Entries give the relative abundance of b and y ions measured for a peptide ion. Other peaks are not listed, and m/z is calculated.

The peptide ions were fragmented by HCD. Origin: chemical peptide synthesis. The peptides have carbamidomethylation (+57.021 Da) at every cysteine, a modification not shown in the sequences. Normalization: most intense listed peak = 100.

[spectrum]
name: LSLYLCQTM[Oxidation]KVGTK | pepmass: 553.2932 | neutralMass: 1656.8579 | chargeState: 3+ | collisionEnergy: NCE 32
mz & Rel. Int. & annotation \\
147.113 & 100 & y1 \\
201.123 & 61 & b2 \\
248.160 & 10 & y2 \\
305.182 & 24 & y3 \\
314.207 & 8 & b3 \\
404.250 & 12 & y4 \\
532.345 & 10 & y5 \\
534.762 & 40 & y9^2+ \\
591.305 & 61 & y10^2+ \\
672.836 & 72 & y11^2+ \\
729.378 & 38 & y12^2+ \\
750.385 & 6 & b6 \\
772.894 & 39 & y13^2+ \\
780.428 & 16 & y7 \\
878.444 & 7 & b7 \\
908.487 & 18 & y8 \\
1068.518 & 22 & y9 \\
1181.602 & 8 & y10 \\

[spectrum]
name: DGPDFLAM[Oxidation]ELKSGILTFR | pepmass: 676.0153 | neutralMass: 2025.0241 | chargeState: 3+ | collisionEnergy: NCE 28
mz & Rel. Int. & annotation \\
173.056 & 5 & b2 \\
175.119 & 3 & y1 \\
270.108 & 9 & b3 \\
322.187 & 2 & y2 \\
385.135 & 11 & b4 \\
423.235 & 8 & y3 \\
461.279 & 9 & y8^2+ \\
517.821 & 4 & y9^2+ \\
532.204 & 14 & b5 \\
536.319 & 17 & y4 \\
582.343 & 4 & y10^2+ \\
617.295 & 2 & b11^2+ \\
645.288 & 6 & b6 \\
649.403 & 4 & y5 \\
655.860 & 20 & y11^2+ \\
691.379 & 97 & y12^2+ \\
706.425 & 10 & y6 \\
747.921 & 100 & y13^2+ \\
793.457 & 25 & y7 \\
821.455 & 67 & y14^2+ \\
878.969 & 43 & y15^2+ \\
921.552 & 9 & y8 \\
927.495 & 15 & y16^2+ \\
956.006 & 2 & y17^2+ \\
992.403 & 2 & b9 \\
1034.636 & 4 & y9 \\
1105.487 & 2 & b10 \\
1163.678 & 3 & y10 \\

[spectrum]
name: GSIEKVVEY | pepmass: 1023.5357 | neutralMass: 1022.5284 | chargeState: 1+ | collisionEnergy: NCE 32
mz & Rel. Int. & annotation \\
258.145 & 29 & b3 \\
311.124 & 1 & y2 \\
387.187 & 38 & b4 \\
515.282 & 15 & b5 \\
614.351 & 100 & b6 \\
637.356 & 10 & y5 \\
713.419 & 31 & b7 \\
766.398 & 4 & y6 \\
842.462 & 15 & b8 \\

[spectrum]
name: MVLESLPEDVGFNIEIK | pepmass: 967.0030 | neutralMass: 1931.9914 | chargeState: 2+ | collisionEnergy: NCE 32
mz & Rel. Int. & annotation \\
147.113 & 2 & y1 \\
231.116 & 33 & b2 \\
260.197 & 5 & y2 \\
344.200 & 15 & b3 \\
389.239 & 5 & y3 \\
473.243 & 5 & b4 \\
502.324 & 4 & y4 \\
560.275 & 8 & b5 \\
616.366 & 8 & y5 \\
630.827 & 7 & y11^2+ \\
673.359 & 3 & b6 \\
763.435 & 5 & y6 \\
820.456 & 16 & y7 \\
919.525 & 12 & y8 \\
1034.552 & 8 & y9 \\
1163.594 & 1 & y10 \\
1260.647 & 100 & y11 \\
1373.731 & 8 & y12 \\
1460.763 & 9 & y13 \\
1589.806 & 1 & y14 \\

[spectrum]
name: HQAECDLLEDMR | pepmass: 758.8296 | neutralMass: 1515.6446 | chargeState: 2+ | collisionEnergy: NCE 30
mz & Rel. Int. & annotation \\
175.119 & 13 & y1 \\
266.125 & 57 & b2 \\
306.159 & 68 & y2 \\
776.397 & 29 & y6 \\
1051.455 & 12 & y8 \\
1180.497 & 11 & y9 \\
1211.500 & 13 & b10 \\
1251.534 & 100 & y10 \\
1379.593 & 15 & y11 \\

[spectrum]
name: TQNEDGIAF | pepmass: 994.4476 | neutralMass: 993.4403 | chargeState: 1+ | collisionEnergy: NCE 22
mz & Rel. Int. & annotation \\
230.114 & 7 & b2 \\
237.123 & 1 & y2 \\
344.156 & 4 & b3 \\
407.229 & 1 & y4 \\
473.199 & 17 & b4 \\
522.256 & 2 & y5 \\
588.226 & 24 & b5 \\
645.247 & 14 & b6 \\
651.298 & 5 & y6 \\
758.332 & 100 & b7 \\
765.341 & 17 & y7 \\
829.369 & 57 & b8 \\
893.400 & 1 & y8 \\

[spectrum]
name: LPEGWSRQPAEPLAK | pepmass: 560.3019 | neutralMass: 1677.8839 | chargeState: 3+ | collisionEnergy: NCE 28
mz & Rel. Int. & annotation \\
147.113 & 9 & y1 \\
211.144 & 14 & b2 \\
218.150 & 7 & y2 \\
331.234 & 1 & y3 \\
340.187 & 6 & b3 \\
363.213 & 3 & y7^2+ \\
397.208 & 2 & b4 \\
413.714 & 1 & b7^2+ \\
428.287 & 16 & y4 \\
477.743 & 4 & b8^2+ \\
505.293 & 2 & y9^2+ \\
526.270 & 1 & b9^2+ \\
548.809 & 11 & y10^2+ \\
557.329 & 2 & y5 \\
561.788 & 2 & b10^2+ \\
583.287 & 1 & b5 \\
626.309 & 8 & b11^2+ \\
628.366 & 2 & y6 \\
641.849 & 9 & y11^2+ \\
670.359 & 74 & y12^2+ \\
674.836 & 9 & b12^2+ \\
725.419 & 8 & y7 \\
731.378 & 4 & b13^2+ \\
734.881 & 97 & y13^2+ \\
766.896 & 2 & b14^2+ \\
783.407 & 100 & y14^2+ \\
826.421 & 1 & b7 \\
853.478 & 1 & y8 \\
954.479 & 1 & b8 \\
1122.569 & 1 & b10 \\
1251.612 & 2 & b11 \\
1348.664 & 1 & b12 \\

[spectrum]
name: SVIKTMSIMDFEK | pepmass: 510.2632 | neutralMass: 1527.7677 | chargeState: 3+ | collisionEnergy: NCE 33
mz & Rel. Int. & annotation \\
147.113 & 47 & y1 \\
187.108 & 43 & b2 \\
276.155 & 13 & y2 \\
335.149 & 4 & y5^2+ \\
423.224 & 38 & y3 \\
428.287 & 4 & b4 \\
529.334 & 12 & b5 \\
538.251 & 64 & y4 \\
615.299 & 16 & y10^2+ \\
660.375 & 4 & b6 \\
669.291 & 100 & y5 \\
671.841 & 11 & y11^2+ \\
721.375 & 11 & y12^2+ \\
747.407 & 18 & b7 \\
782.375 & 20 & y6 \\
869.407 & 30 & y7 \\
1000.448 & 17 & y8 \\
1101.495 & 45 & y9 \\

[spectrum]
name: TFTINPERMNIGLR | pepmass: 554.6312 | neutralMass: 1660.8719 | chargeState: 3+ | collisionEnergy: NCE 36
mz & Rel. Int. & annotation \\
175.119 & 14 & y1 \\
249.123 & 13 & b2 \\
345.224 & 2 & y3 \\
350.171 & 1 & b3 \\
430.250 & 7 & y7^2+ \\
458.309 & 1 & y4 \\
543.298 & 32 & y9^2+ \\
572.352 & 1 & y5 \\
600.319 & 34 & y10^2+ \\
656.861 & 28 & y11^2+ \\
703.392 & 5 & y6 \\
707.385 & 100 & y12^2+ \\
780.919 & 7 & y13^2+ \\

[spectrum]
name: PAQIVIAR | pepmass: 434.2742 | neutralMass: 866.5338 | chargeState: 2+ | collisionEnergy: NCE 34
mz & Rel. Int. & annotation \\
169.097 & 54 & b2 \\
175.119 & 58 & y1 \\
229.658 & 4 & y4^2+ \\
246.156 & 13 & y2 \\
297.156 & 60 & b3 \\
359.240 & 22 & y3 \\
410.240 & 11 & b4 \\
458.309 & 70 & y4 \\
571.393 & 81 & y5 \\
699.451 & 100 & y6 \\
770.488 & 100 & y7 \\

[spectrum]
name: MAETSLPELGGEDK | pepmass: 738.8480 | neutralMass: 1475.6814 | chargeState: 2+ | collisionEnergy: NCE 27
mz & Rel. Int. & annotation \\
147.113 & 1 & y1 \\
203.085 & 17 & b2 \\
262.140 & 2 & y2 \\
332.127 & 12 & b3 \\
391.182 & 1 & y3 \\
422.706 & 3 & y8^2+ \\
433.175 & 6 & b4 \\
448.204 & 2 & y4 \\
479.248 & 1 & y9^2+ \\
505.225 & 8 & y5 \\
520.207 & 4 & b5 \\
573.288 & 1 & y11^2+ \\
618.309 & 7 & y6 \\
633.291 & 5 & b6 \\
637.809 & 1 & y12^2+ \\
673.328 & 1 & y13^2+ \\
730.344 & 3 & b7 \\
747.352 & 2 & y7 \\
844.405 & 100 & y8 \\
859.387 & 1 & b8 \\
957.489 & 16 & y9 \\
972.471 & 1 & b9 \\
1044.521 & 21 & y10 \\
1145.568 & 19 & y11 \\
1274.611 & 10 & y12 \\
1345.648 & 4 & y13 \\

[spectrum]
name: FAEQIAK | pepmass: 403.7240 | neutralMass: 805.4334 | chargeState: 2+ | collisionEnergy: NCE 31
mz & Rel. Int. & annotation \\
147.113 & 23 & y1 \\
218.150 & 29 & y2 \\
219.113 & 33 & b2 \\
230.150 & 1 & y4^2+ \\
330.190 & 1 & y6^2+ \\
331.234 & 23 & y3 \\
348.155 & 4 & b3 \\
459.293 & 17 & y4 \\
476.214 & 5 & b4 \\
588.335 & 75 & y5 \\
659.372 & 100 & y6 \\